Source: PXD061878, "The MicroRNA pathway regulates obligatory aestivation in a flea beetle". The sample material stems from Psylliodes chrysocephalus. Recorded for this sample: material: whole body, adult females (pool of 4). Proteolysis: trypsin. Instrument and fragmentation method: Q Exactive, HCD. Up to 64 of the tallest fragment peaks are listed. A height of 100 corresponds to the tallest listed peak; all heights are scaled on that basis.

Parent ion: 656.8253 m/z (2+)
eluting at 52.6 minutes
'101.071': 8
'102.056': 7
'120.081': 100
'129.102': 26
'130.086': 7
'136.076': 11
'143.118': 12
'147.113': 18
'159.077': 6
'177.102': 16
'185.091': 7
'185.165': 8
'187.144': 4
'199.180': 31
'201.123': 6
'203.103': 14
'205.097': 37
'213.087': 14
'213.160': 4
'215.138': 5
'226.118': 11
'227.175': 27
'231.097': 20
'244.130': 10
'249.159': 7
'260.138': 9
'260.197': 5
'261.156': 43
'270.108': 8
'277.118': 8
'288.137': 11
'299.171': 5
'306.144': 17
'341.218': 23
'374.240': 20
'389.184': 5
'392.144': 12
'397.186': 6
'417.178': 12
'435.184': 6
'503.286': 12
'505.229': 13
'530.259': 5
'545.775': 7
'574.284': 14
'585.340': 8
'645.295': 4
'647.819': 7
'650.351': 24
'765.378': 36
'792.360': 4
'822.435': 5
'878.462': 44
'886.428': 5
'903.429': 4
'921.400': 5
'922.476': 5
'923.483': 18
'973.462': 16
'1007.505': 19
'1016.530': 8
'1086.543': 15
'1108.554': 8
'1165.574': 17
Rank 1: FGTELDFEINK, confident, 99%
From protein: Apolipophorin (PSYICH_LOCUS3168, A0A9P0CET2)
Position in protein: 1287-1297
Observed mass: 1311.636 Da
Peak identities:
mz,ion
102.056,Imm-E
120.081,Imm-F
129.102,y1-H2O
130.086,y1-NH3
147.113,y1
159.077,internal GT
177.102,a2
203.103,internal TE-CO
205.097,b2
213.087,internal TE-H2O
231.097,internal TE
244.130,y2-NH3
261.156,y2
277.118,internal FE
288.137,b3-H2O
306.144,b3
374.240,y3
392.144,internal DFE
417.178,b4-H2O
435.184,b4
503.286,y4
505.229,internal ELDF
530.259,b5-H2O
545.775,y9-H2O++
574.284,y10-H2O++
647.819,prec-H2O++
650.351,y5
765.378,y6
792.360,b7-H2O
878.462,y7
921.400,b8-H2O
1007.505,y8
1108.554,y9
1165.574,y10